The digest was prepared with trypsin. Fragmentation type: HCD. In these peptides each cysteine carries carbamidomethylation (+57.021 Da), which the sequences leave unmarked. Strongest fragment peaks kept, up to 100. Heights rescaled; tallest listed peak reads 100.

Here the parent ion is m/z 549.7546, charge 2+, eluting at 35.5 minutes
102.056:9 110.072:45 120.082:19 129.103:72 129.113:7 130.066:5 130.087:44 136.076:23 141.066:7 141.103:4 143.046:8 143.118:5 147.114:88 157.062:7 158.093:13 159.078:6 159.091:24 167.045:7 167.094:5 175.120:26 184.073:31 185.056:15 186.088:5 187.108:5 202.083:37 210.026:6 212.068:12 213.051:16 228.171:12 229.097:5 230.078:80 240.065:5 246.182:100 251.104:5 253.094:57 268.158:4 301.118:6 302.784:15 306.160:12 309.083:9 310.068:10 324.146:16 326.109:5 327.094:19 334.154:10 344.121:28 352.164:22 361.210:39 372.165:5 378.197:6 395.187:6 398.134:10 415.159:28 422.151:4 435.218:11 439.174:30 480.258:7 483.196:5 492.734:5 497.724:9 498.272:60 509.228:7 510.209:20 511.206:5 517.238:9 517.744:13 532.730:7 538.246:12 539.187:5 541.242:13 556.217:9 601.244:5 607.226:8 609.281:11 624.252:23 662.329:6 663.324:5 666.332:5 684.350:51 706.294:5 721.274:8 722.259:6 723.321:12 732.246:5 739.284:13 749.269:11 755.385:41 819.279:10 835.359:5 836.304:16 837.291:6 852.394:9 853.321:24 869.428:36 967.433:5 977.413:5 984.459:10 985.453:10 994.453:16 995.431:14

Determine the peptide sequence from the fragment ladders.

The 2+ precursor ion, m/z 549.7546, has neutral mass 1097.495 Da.

y ions read from the C-terminal end; the starting point is water plus a proton (19.018):
y1 147.114: +128.096 = K
y2 246.182: +99.068 = V
y3 361.210: +115.028 = D
y4 498.272: +137.062 = H
y5 684.350: +186.078 = W
y6 755.385: +71.035 = A
y7 869.428: +114.043 = N
y8 984.459: +115.031 = D
From: last y ion; to: whole peptide (MH+); difference: 114.04 = N

b fragments, read from the N-terminus, starting with one proton (1.007):
b2 230.078: +229.071 = a gap (could be D + N, in either order)
b3 344.121: +114.043 = N
b4 415.159: +71.038 = A
b5 601.244: +186.085 = W
b7 853.321: +252.077 = a gap (could be D + H, in either order)
From the end of the b ladder to the whole peptide (MH+, less water): 227.17 = a gap (could be K + V, in either order)

The peptide matched here is NDNAWHDVK; its mass is calculated as 1097.489 Da.

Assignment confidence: very high
Fragment ions:
147.114	y1
246.182	y2
361.210	y3
498.272	y4
684.350	y5
755.385	y6
378.197	y6 2+
869.428	y7
435.218	y7 2+
984.459	y8
492.734	y8 2+
230.078	b2
344.121	b3
415.159	b4
601.244	b5
853.321	b7
129.103	y1-H2O
130.087	y1-NH3
228.171	y2-H2O
480.258	y4-H2O
967.433	y8-NH3
212.068	b2-H2O
213.051	b2-NH3
326.109	b3-H2O
327.094	b3-NH3
398.134	b4-NH3
721.274	b6-NH3
836.304	b7-NH3
202.083	a2
541.242	precursor-NH3 2+
158.093	internal NA-CO
186.088	internal NA
253.094	internal HD
301.118	internal DNA
324.146	internal WH
352.164	internal HDV
372.165	internal NAW
395.187	internal AWH
439.174	internal WHD
509.228	internal NAWH
510.209	internal AWHD
538.246	internal WHDV
110.072	immonium H
159.091	immonium W
985.453	y8 iso1